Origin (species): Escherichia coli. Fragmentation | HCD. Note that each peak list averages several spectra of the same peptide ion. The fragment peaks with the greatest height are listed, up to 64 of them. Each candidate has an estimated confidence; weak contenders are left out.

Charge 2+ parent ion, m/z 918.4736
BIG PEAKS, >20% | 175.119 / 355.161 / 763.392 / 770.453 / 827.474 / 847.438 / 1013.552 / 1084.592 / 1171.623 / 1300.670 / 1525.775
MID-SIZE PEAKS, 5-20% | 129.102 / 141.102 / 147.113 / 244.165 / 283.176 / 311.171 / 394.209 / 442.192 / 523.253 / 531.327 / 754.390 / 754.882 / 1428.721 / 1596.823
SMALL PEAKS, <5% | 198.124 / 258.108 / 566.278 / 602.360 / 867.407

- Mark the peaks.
  175.12 y1 +R, 531.33 y5, 602.36 y6 +A, 770.45 y8 +PA, 827.47 y9 +G, 1013.55 y10 +W, 1084.59 y11 +A, 1171.62 y12 +S, 1300.67 y13 +E, 1428.72 y14 +Q, 1525.78 y15 +P, 763.39 y15^2, 1596.82 y16 +A, 847.44 y17^2 +P, 311.17 b4, 754.39 y15-H2O^2, 754.88 y15-NH3^2, 283.18 a4, 258.11 internal-QE, 355.16 internal-PQE, 394.21 internal-PAPQ, 442.19 internal-PQES, 523.25 internal-PAPQE

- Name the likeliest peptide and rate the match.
  AAPAPQESAWGPAATIAAR 0.99

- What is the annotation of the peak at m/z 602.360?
  You are looking at y6 at m/z 602.360, which corresponds to the last 6 residues (ATIAAR), charge 1+.

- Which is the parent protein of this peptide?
  Ferrichrome outer membrane transporter/phage receptor (fhuA, P06971), residues 46 to 64.